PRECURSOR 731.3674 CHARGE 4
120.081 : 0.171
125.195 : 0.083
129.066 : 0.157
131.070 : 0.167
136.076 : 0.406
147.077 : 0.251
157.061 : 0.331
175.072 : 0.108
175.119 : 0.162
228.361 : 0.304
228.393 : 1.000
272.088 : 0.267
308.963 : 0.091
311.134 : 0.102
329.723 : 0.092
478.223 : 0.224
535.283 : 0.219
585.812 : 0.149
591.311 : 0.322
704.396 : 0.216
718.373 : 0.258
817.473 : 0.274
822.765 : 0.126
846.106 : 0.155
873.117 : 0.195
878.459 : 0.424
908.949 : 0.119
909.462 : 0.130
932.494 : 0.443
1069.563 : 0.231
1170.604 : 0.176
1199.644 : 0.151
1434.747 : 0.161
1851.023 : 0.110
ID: SSDPAFRILEDGSIYTTHDLILSSER
Est. probability: 90%
Modified residues: none | Molecular formula: C127H200N34O45 | Calculated mass: 2921.4407 Da | Bond coverage: 12 of 25 | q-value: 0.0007 | Observed mass: 2921.440 Da
Marked peaks:
120.08,imm F
136.08,imm Y
147.08,a2
157.06,b2-H2O
175.07,b2
175.12,y1
272.09,b3-H2O
478.22,y4
535.28,y9++
585.81,y10++
591.31,y5
704.40,y6
817.47,y7
846.11,y22+++
878.46,y23+++
932.49,y8
1069.56,y9
1170.60,y10
1434.75,y12

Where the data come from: The study's record names Homo sapiens and Mus musculus. Recorded for this sample: material: differentiated dopaminergic neurons. Proteins were subjected to digestion with trypsin. MS2 spectra: HCD, acquired on Orbitrap Exploris 480.